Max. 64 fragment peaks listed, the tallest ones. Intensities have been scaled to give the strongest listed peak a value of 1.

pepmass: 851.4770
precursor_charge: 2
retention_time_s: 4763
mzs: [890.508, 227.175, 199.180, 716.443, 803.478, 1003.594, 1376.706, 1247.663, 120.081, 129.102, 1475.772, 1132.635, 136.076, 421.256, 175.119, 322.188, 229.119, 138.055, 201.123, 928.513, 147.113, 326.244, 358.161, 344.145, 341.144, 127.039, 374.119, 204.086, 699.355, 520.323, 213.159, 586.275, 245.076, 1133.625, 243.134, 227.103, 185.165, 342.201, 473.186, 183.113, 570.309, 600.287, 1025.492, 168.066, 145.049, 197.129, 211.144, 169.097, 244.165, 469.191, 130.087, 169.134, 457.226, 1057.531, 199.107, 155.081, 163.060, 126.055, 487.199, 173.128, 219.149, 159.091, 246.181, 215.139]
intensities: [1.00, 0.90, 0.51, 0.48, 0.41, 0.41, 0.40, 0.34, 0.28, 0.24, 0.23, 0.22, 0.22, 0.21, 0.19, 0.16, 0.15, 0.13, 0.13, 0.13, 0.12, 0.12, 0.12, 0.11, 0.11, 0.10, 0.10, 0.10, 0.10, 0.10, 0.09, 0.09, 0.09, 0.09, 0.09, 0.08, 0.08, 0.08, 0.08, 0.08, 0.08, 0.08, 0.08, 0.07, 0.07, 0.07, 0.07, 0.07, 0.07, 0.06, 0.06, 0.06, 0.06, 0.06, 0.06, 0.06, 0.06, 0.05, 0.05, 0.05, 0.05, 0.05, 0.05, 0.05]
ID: ILVEDELSSPVVVFR [99%]
Modified residues: none
Elemental formula: C78H128N18O24
Theoretical neutral mass: 1700.9349 Da
Error: +2.7 ppm
Explained intensity: 76%
Taxon: Bos taurus
Neutral mass: 1700.939 Da
Explained peaks: 120.081 (imm. F) | 169.134 (PV-CO internal) | 173.128 (LS-CO internal) | 175.119 (y1) | 183.113 (LS-H2O internal) | 185.165 (LV-CO internal) | 197.129 (PV internal) | 199.180 (a2) | 201.123 (LS internal) | 213.159 (LV internal) | 215.139 (EL-CO internal) | 227.175 (b2) | 229.119 (VE internal) | 243.134 (EL internal) | 245.076 (ED internal) | 322.188 (y2) | 326.244 (b3) | 342.201 (LVE internal) | 344.145 (VED internal) | 358.161 (DEL internal) | 374.119 (EDE internal) | 421.256 (y3) | 457.226 (LVED internal) | 473.186 (VEDE internal) | 487.199 (EDEL internal) | 520.323 (y4) | 570.309 (b5) | 699.355 (b6) | 716.443 (y6) | 803.478 (y7) | 890.508 (y8) | 1003.594 (y9) | 1132.635 (y10) | 1247.663 (y11) | 1376.706 (y12) | 1475.772 (y13)

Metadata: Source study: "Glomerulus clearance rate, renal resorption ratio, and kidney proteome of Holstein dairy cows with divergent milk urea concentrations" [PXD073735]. Derived from Bos taurus. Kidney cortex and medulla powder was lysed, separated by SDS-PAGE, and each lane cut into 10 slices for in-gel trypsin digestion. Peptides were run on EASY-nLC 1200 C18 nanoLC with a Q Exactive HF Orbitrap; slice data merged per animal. Conditions of this sample: strain: German Holstein; material: kidney cortex and medulla; medium: total mixed ration, 15% crude protein. Proteins were subjected to digestion with trypsin. The measurements were made on Q Exactive HF.